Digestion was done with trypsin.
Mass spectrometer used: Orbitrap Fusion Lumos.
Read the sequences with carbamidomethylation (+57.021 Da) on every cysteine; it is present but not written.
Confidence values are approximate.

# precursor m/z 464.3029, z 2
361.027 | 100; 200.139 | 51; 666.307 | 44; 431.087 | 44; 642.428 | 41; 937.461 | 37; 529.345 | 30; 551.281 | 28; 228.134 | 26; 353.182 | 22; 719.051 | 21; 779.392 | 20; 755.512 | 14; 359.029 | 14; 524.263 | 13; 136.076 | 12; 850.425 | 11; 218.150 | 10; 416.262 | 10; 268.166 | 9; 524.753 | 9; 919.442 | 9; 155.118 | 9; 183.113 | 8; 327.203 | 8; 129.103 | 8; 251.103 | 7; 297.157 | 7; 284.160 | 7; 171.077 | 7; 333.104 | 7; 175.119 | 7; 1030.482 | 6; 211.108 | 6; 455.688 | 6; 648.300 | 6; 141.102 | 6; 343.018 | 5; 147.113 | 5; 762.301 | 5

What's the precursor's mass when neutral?
Multiplying (m/z − 1.00728) by 2 gives a neutral mass of 926.591 Da.

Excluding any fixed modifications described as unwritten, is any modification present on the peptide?
No, none.

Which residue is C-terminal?
Residue: arginine (R).

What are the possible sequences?
ATILLIQR
Confidence: 99%

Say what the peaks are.
| m/z | ion |
|---|---|
| 642.428 | y5 |
| 529.345 | y4 |
| 755.512 | y6 |
| 416.262 | y3 |
| 268.166 | b3-H2O |
| 175.119 | y1 |

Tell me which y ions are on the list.
y1, y3, y4, y5 and y6.